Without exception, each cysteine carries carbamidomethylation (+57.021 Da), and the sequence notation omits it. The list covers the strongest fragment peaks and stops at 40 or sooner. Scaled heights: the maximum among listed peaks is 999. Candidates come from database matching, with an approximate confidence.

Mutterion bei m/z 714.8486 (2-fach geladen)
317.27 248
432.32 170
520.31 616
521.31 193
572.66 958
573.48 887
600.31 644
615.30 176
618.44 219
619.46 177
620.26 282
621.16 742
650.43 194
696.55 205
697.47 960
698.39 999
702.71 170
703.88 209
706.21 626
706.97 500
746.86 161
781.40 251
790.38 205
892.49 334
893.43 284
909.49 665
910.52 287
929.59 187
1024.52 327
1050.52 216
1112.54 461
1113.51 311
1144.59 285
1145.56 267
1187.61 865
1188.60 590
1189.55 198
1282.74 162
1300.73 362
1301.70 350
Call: KIYDQYGEDGLK
Estimated probability: 99%
Elemental formula: C64H97N15O22 | Precursor error: -7.4 ppm | Explained intensity: 44% | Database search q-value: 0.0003 | From protein: Uncharacterized protein (CHLRE_07g320150v5, A8I6Y0) | Species: Chlamydomonas reinhardtii | Neutral mass: 1427.683 Da | Residues whose order the peaks leave open: G7-E8, G10-L11
Fragment annotation: {"317.27": "y3", "432.32": "y4", "618.44": "y6", "781.40": "y7", "909.49": "y8", "1024.52": "y9", "1187.61": "y10", "1300.73": "y11", "520.31": "b4", "1112.54": "b9", "1282.74": "b11", "892.49": "y8-NH3", "706.21": "parent-H2O++", "521.31": "b4 isotope", "910.52": "y8 isotope", "1113.51": "b9 isotope", "1188.60": "y10 isotope", "1301.70": "y11 isotope"}

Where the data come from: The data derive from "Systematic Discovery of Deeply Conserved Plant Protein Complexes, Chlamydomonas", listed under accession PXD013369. This sample is of Chlamydomonas reinhardtii origin. Sample details: run type: fraction series; strain: UTEX 2337 (cell wall-less); material: whole cells; extract: nuclear extract (CelLytic PN kit); method: size exclusion fractionation (BioSep-SEC-s4000), Orbitrap Fusion; fraction: 34. Proteins were subjected to digestion with trypsin. Fragment tolerance: 0.5 m/z.